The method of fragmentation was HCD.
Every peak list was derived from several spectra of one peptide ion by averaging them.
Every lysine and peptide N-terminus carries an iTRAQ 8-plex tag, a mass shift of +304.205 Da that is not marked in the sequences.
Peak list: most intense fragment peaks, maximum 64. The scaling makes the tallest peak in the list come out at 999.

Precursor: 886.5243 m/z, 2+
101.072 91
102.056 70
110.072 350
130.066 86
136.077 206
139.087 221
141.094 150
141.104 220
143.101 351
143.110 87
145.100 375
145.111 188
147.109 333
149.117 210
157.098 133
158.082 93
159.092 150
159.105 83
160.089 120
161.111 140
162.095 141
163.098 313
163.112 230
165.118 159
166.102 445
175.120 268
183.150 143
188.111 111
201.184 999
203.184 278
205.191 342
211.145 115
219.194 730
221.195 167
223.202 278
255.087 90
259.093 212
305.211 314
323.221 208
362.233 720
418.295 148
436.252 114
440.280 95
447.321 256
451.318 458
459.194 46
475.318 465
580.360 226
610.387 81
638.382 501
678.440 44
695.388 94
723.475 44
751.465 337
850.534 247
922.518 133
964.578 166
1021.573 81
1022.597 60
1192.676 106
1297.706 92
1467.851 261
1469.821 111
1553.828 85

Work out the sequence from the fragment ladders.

The precursor's neutral mass is 1771.034 Da, given m/z 886.5243 and charge 2+.

y ladder, read from the C-terminal end, beginning with water plus a proton (19.018):
y1 451.318: +432.300 = K(+304.21)
y2 580.360: +129.042 = E
y3 695.388: +115.028 = D
y5 922.518: +227.130 = tentatively A + R, or L/I + N, or Q + V, order unknown
y6 1021.573: +99.055 = V
Difference between MH+ and the last y ion: 750.47 = residues not identified by this step

Start at 1.007 (a proton) and follow the b series from the N-terminus:
b1 362.233: +361.226 = G with the terminal +304.21
b2 475.318: +113.085 = L/I
b3 638.382: +163.064 = Y
b4 751.465: +113.083 = L/I
b5 850.534: +99.069 = V
b6 964.578: +114.044 = N
b8 1192.676: +228.098 = tentatively D + L/I, or E + V, or M + P, or N + N, order unknown
Spacing between the final b ion and MH+ minus water: 561.35 = tentatively E + K(+304.21), order unknown

b 964.578 plus y 695.388 differs from the neutral mass plus two protons by 113.08 = L/I

The spectrum matches GIYLVNLDEK, whose calculated mass is 1771.034 Da. The steps do not tell L from I, so the letters chosen there are not shown by the ladders.

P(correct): 0.99
Assignments:
102.056  E immonium
136.077  Y immonium
305.211  cleaved tag
362.233  b1
440.280  int. LVNL
447.321  a2
451.318  y1
475.318  b2
580.360  y2
610.387  a3
638.382  b3
695.388  y3
723.475  a4
751.465  b4
850.534  b5
922.518  y5
964.578  b6
1021.573  y6
1192.676  b8